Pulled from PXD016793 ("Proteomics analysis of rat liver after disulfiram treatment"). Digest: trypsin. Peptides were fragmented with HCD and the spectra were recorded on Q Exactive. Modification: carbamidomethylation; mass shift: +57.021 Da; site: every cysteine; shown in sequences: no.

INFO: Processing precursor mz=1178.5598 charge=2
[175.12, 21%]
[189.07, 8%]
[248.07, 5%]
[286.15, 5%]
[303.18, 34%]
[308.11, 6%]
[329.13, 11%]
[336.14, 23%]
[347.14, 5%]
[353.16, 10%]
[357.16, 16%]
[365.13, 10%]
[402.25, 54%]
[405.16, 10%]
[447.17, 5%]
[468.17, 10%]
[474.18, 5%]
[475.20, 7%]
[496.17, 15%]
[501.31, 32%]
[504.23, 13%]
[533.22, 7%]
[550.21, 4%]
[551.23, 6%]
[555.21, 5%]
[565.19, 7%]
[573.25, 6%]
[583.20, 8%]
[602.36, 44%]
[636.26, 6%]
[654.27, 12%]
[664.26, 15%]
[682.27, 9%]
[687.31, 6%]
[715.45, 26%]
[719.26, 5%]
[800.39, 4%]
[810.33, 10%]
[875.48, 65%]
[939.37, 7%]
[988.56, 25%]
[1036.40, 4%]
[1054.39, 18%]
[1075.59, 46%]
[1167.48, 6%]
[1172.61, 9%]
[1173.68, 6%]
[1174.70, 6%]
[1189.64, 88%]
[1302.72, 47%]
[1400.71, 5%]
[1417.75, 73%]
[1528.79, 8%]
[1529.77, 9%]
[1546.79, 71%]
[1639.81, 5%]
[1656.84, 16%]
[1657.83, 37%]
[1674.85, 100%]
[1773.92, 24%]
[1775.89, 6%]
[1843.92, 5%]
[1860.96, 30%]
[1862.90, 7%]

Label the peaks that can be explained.
y1 (175.12) | b2 (189.07) | internal-CS (248.07) | y2-NH3 (286.15) | y2 (303.18) | internal-FC (308.11) | internal-CSV-H2O (329.13) | b3 (336.14) | internal-CSV (347.14) | internal-GFC (365.13) | y3 (402.25) | a4 (468.17) | internal-CSVQ (475.20) | b4 (496.17) | y4 (501.31) | a5 (555.21) | b5-H2O (565.19) | b5 (583.20) | y5 (602.36) | a6 (654.27) | b6-H2O (664.26) | b6 (682.27) | y6 (715.45) | b7 (810.33) | y7 (875.48) | b8 (939.37) | y8 (988.56) | b9 (1054.39) | y9 (1075.59) | b10 (1167.48) | y10-NH3 (1172.61) | y10 (1189.64) | y11 (1302.72) | y12-NH3 (1400.71) | y12 (1417.75) | y13-H2O (1528.79) | y13-NH3 (1529.77) | y13 (1546.79) | y14-H2O (1656.84) | y14-NH3 (1657.83) | y14 (1674.85) | y15 (1773.92) | y16-NH3 (1843.92) | y16 (1860.96)

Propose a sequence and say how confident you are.
MGFCSVQEDINSLCLTVVQR (firm, 99%)

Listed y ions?
y1, y2, y3, y4, y5, y6, y7, y8, y9, y10, y11, y12, y13, y14, y15 and y16.

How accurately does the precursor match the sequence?
Calculated m/z 1178.5583 implies an error of +1.2 ppm.

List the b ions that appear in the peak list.
b2, b3, b4, b5, b6, b7, b8, b9 and b10.

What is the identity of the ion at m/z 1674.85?
m/z 1674.85 = y14; the last 14 residues (QEDINSLCLTVVQR), charge 1+.